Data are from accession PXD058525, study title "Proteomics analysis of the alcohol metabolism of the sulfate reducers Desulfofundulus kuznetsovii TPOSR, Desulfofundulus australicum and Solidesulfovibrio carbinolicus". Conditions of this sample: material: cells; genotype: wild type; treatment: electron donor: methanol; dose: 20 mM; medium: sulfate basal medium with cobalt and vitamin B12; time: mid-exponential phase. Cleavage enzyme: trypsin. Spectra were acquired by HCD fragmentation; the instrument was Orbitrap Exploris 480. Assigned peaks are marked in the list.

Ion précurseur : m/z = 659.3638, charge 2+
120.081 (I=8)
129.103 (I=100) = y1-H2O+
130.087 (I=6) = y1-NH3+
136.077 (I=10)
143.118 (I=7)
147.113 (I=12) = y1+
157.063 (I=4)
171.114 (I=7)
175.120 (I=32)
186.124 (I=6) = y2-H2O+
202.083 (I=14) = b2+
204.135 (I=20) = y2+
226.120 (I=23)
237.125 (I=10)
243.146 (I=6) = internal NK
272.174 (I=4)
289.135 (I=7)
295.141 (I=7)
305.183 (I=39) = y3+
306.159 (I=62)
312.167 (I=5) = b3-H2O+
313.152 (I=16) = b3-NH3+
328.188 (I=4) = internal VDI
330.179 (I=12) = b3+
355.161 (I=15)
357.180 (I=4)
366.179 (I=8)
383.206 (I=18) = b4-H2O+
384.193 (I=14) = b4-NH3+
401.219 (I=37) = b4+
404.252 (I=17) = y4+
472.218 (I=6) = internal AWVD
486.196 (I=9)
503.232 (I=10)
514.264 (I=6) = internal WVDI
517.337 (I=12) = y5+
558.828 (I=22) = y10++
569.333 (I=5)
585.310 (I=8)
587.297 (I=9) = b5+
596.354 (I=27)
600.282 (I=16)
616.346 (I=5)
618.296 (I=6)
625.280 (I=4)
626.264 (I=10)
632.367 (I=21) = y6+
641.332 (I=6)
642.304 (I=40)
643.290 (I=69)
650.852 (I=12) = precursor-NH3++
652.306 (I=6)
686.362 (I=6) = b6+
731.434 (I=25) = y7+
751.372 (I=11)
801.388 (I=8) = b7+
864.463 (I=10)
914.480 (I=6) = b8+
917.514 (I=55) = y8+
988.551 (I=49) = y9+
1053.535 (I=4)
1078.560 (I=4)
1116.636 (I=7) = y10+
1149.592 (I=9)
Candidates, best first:
  SNKAWVDIVTGK (99%)
Elemental formula: C59H96N16O18 | Bond coverage: 10 of 11 | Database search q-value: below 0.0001 | Protein: Uncharacterized protein (C3Y92_01320, A0A4P6HXH2)